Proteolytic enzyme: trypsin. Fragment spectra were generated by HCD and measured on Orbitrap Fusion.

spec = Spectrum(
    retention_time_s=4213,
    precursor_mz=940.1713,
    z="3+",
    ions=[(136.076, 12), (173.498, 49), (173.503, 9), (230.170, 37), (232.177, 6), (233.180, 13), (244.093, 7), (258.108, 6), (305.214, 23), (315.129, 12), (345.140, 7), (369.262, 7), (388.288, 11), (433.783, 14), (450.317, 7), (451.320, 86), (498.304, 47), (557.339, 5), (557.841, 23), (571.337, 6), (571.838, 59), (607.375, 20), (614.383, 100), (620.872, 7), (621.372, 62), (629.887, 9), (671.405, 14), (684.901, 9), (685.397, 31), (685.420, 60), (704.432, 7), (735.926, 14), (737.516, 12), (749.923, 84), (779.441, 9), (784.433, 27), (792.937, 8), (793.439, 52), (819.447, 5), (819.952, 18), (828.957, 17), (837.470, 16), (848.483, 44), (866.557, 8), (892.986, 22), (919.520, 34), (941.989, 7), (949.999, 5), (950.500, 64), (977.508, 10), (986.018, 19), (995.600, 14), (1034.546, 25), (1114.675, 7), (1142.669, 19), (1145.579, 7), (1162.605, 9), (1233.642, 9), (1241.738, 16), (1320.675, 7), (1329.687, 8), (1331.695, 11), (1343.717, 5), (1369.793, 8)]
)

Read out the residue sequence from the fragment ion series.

With m/z 940.1713 and charge 3+, the precursor has a neutral mass of 2817.492 Da.

The y ladder begins at 19.018 (water plus a proton) and is read from the C-terminus:
y1 451.320: +432.302 = K(+304.21)
y2 614.383: +163.063 = Y
y3 685.420: +71.037 = A
y4 848.483: +163.063 = Y
y5 919.520: +71.037 = A
y6 1034.546: +115.026 = D
y7 1162.605: +128.059 = Q
y8 1233.642: +71.037 = A
y9 1320.675: +87.033 = S
Between the last y ion and the whole peptide (MH+): 1497.82 = a gap, left open

b series from the N-terminal end, starting value H+ (1.007):
b1 737.516: +736.509 = K(+304.21) with the terminal +304.21
b2 866.557: +129.041 = E
b3 995.600: +129.043 = E
b4 1142.669: +147.069 = F
b5 1241.738: +99.069 = V
b6 1369.793: +128.055 = Q

Given the precursor mass, the b ion at 1369.793 and the y ion at 1320.675 break bonds that are 129.04 apart: E

Sequence matched: [+304.2071]-K[+304.2071]EEFVQESAQDAYAYK[+304.2071] (theoretical mass 2817.501 Da).

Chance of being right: 0.99
Peaks accounted for:
immonium Y	136.076
internal-QD	244.093
internal-QE	258.108
whole tag	305.214
internal-AQD	315.129
internal-QES	345.140
b(1)^2+	369.262
b(2)^2+	433.783
y(1)	451.320
b(3)^2+	498.304
b(4)^2+	571.838
y(2)	614.383
b(5)^2+	621.372
b(6)^2+	685.397
y(3)	685.420
b(1)	737.516
b(7)^2+	749.923
b(8)-H2O^2+	784.433
b(8)^2+	793.439
b(9)-H2O^2+	819.952
b(9)^2+	828.957
y(4)	848.483
b(2)	866.557
b(10)^2+	892.986
y(5)	919.520
b(11)-NH3^2+	941.989
b(11)^2+	950.500
b(12)-NH3^2+	977.508
b(12)^2+	986.018
b(3)	995.600
y(6)	1034.546
a(4)	1114.675
b(4)	1142.669
y(7)-NH3	1145.579
y(7)	1162.605
y(8)	1233.642
b(5)	1241.738
y(9)	1320.675
b(6)	1369.793